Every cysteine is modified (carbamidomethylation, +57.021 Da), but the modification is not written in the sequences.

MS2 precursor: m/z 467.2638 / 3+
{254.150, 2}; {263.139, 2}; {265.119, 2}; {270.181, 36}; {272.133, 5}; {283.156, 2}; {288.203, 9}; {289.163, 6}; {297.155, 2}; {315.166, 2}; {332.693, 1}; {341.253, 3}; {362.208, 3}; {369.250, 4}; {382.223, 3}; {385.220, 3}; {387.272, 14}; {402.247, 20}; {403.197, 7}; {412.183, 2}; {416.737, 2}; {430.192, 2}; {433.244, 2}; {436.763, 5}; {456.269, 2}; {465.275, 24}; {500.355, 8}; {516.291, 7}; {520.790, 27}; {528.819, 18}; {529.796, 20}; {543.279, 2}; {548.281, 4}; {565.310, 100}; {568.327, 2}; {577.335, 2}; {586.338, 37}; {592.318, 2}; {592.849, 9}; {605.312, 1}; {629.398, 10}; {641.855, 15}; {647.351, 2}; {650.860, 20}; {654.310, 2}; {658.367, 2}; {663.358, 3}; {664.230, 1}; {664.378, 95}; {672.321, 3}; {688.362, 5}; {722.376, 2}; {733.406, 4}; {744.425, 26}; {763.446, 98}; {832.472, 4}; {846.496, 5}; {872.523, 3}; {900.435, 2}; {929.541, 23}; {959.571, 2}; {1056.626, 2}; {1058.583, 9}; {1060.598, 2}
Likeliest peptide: VEIEGKDEIVLR
Reliability: 0.99
Modifications: none | Molecular formula: C61H106N16O21 | Calculated monoisotopic mass: 1398.7718 Da | Mass error: -1.6 ppm | Bonds covered: 10 of 11
Interpreted peaks: y2 = 288.203, EGK-H2O internal = 297.155, EGK internal = 315.166, y3 = 387.272, EGKD internal = 430.192, y7²⁺ = 436.763, y8-H2O²⁺ = 456.269, y8²⁺ = 465.275, y4 = 500.355, y9-H2O²⁺ = 520.790, y9²⁺ = 529.796, b10-NH3²⁺ = 548.281, y10-H2O²⁺ = 577.335, y10²⁺ = 586.338, y5 = 629.398, y11-H2O²⁺ = 641.855, y11²⁺ = 650.860, y6 = 744.425, y7 = 872.523, b8 = 900.435, y8 = 929.541, y9 = 1058.583
Probable co-eluting peptide: AVVVYLNR, charge 2, m/z 467.28; its peaks: b3 = 270.181, y2 = 289.163, b4 = 369.250, y3 = 402.247, y4 = 565.310, y5 = 664.378, y6 = 763.446

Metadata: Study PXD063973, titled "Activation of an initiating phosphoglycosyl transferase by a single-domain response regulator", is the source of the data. Origin (species): Myxococcus xanthus DK 1622. The sample: strain: DK1622 background; material: cells. Peptides were produced with trypsin as the protease. Mass spectrometer Orbitrap Exploris 480, fragmentation HCD.